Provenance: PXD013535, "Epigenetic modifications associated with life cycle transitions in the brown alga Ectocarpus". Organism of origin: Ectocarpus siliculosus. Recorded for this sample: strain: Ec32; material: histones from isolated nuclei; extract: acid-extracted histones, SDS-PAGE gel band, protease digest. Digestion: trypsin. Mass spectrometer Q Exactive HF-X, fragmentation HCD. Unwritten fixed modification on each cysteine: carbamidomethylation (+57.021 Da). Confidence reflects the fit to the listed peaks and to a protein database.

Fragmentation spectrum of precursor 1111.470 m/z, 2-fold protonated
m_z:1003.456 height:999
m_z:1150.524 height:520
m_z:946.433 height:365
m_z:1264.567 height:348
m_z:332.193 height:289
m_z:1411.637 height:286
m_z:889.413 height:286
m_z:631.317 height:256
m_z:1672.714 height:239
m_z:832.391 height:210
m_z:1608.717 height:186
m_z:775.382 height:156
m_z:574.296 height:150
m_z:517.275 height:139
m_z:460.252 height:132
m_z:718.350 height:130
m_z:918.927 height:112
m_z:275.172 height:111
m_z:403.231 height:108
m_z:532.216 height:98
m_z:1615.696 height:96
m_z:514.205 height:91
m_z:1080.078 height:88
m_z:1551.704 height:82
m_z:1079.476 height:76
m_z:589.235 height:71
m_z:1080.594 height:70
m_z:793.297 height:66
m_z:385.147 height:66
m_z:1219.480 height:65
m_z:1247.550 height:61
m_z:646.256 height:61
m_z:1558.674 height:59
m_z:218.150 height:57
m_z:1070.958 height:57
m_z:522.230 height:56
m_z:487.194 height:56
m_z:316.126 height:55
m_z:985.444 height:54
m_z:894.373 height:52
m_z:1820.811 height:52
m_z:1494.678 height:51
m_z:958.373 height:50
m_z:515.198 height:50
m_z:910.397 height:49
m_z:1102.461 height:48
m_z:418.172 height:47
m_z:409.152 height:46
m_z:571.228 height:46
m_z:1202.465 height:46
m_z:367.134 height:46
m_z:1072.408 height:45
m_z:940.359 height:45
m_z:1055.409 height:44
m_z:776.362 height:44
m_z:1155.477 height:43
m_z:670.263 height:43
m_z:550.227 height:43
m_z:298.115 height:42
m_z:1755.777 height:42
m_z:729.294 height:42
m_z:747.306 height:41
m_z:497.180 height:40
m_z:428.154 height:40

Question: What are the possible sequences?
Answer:
1) GGGGSSFGGM(ox)FNFGGGGGSGGGGAGGAK - high

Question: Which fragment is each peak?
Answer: 218.15 -> y2+; 275.17 -> y3+; 298.12 -> b5-H2O+; 316.13 -> b5+; 332.19 -> y4+; 385.15 -> b6-H2O+; 403.23 -> y5+; 409.15 -> int(M(ox)FN); 460.25 -> y6+; 517.28 -> y7+; 522.23 -> a7+; 532.22 -> b7-H2O+; 550.23 -> b7+; 574.30 -> y8+; 589.24 -> b8-H2O+; 631.32 -> y9+; 646.26 -> b9-H2O+; 718.35 -> y10+; 747.31 -> b10-CH4SO+; 793.30 -> b10-H2O+; 832.39 -> y12+; 889.41 -> y13+; 894.37 -> b11-CH4SO+; 910.40 -> y22++; 940.36 -> b11-H2O+; 946.43 -> y14+; 958.37 -> b11+; 985.44 -> y15-H2O+; 1003.46 -> y15+; 1072.41 -> b12+; 1079.48 -> parent-CH4SO++; 1102.46 -> parent-H2O++; 1150.52 -> y16+; 1202.47 -> b13-NH3+; 1219.48 -> b13+; 1247.55 -> y17-NH3+; 1264.57 -> y17+; 1411.64 -> y18+; 1494.68 -> y19-CH4SO+; 1551.70 -> y20-CH4SO+; 1558.67 -> y19+; 1608.72 -> y21-CH4SO+; 1615.70 -> y20+; 1672.71 -> y21+; 1755.78 -> y22-CH4SO+

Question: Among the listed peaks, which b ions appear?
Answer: b5, b7, b11, b12 and b13.

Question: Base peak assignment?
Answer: That's y15+ at m/z 1003.456, in other words the last 15 residues (GGGGGSGGGGAGGAK), charge 1+.